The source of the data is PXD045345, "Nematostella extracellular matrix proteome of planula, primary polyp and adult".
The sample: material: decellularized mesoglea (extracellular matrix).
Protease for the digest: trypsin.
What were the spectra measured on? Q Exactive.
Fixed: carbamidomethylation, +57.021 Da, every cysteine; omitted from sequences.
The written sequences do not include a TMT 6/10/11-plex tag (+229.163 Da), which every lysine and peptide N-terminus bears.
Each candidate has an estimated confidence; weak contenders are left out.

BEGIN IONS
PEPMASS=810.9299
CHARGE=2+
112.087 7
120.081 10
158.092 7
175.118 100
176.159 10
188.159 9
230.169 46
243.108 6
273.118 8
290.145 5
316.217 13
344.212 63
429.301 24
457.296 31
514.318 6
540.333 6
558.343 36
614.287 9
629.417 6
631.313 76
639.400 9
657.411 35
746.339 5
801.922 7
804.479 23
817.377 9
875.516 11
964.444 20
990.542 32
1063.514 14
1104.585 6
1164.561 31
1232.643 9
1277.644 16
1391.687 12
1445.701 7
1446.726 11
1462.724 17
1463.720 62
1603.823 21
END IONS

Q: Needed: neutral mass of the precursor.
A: Multiplying (m/z − 1.00728) by 2 gives a neutral mass of 1619.845 Da.

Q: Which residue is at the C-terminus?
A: R, arginine.

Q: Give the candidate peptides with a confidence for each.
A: NITVFADNQVDR 99%

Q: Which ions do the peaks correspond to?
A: 175.118 (y1) | 631.313 (y5) | 344.212 (b1) | 230.169 (whole tag) | 558.343 (b3) | 657.411 (b4) | 990.542 (b7) | 1164.561 (y10) | 457.296 (b2) | 429.301 (a2) | 804.479 (b5) | 964.444 (y8) | 1277.644 (y11) | 1063.514 (y9) | 316.217 (a1) | 875.516 (b6) | 1446.726 (b11) | 120.081 (imm(F)) | 639.400 (b4-H2O) | 1232.643 (b9) | 817.377 (y7) | 614.287 (y5-NH3) | 273.118 (y2-NH3) | 801.922 (parent-H2O(2+)) | 112.087 (imm(R-NH3)) | 158.092 (y1-NH3) | 243.108 (internal-NQ) | 1104.585 (b8) | 629.417 (a4) | 540.333 (b3-H2O) | 746.339 (y6) | 290.145 (y2)

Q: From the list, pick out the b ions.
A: b1, b2, b3, b4, b5, b6, b7, b8, b9 and b11.

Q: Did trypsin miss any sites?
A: No site was missed.